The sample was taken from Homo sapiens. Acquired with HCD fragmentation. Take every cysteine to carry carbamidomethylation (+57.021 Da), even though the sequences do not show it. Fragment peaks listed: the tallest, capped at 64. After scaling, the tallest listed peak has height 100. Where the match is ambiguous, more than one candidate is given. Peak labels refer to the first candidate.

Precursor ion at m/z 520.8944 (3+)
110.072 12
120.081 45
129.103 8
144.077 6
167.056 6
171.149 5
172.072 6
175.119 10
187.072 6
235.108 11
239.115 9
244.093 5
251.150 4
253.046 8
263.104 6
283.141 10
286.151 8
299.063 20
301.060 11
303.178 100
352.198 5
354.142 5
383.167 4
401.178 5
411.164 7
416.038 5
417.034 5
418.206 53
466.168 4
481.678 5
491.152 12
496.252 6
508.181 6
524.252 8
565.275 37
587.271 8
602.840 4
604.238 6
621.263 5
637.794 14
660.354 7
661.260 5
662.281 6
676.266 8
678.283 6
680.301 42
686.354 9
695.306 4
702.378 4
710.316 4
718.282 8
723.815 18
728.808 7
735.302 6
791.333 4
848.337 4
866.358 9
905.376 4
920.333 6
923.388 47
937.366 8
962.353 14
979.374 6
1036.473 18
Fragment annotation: 175.12 y1 +R, 303.18 y2 +Q, 418.21 y3 +D, 565.28 y4 +F, 283.14 y4^2, 680.30 y5 +D, 866.36 y7 +GE, 923.39 y8 +G, 1036.47 y9 +L, 587.27 y10^2 +H, 637.79 y11^2 +T, 723.82 y13^2 +GD, 172.07 b2 +NG, 263.10 b5^2 +DTH, 695.31 b7 +LG, 286.15 y2-NH3, 401.18 y3-NH3, 791.33 y6-H2O, 905.38 y8-H2O, 508.18 b5-NH3, 621.26 b6-NH3, 678.28 b7-NH3, 735.30 b8-NH3, 979.37 b10-NH3, 144.08 a2, 187.07 int. GE, 239.12 int. TH, 244.09 int. DQ, 251.15 int. HL, 352.20 int. THL, 354.14 int. DTH, 411.16 int. GDTH, 110.07 Imm-H, 120.08 Imm-F
First choice: NGDTHLGGEDFDQR (0.99)
Chemical formula: C63H93N21O26 | Calculated monoisotopic mass: 1559.6601 Da | Protein: Endoplasmic reticulum chaperone BiP (HSPA5, P11021) | Location: 248-261 | Precursor neutral mass: 1559.661 Da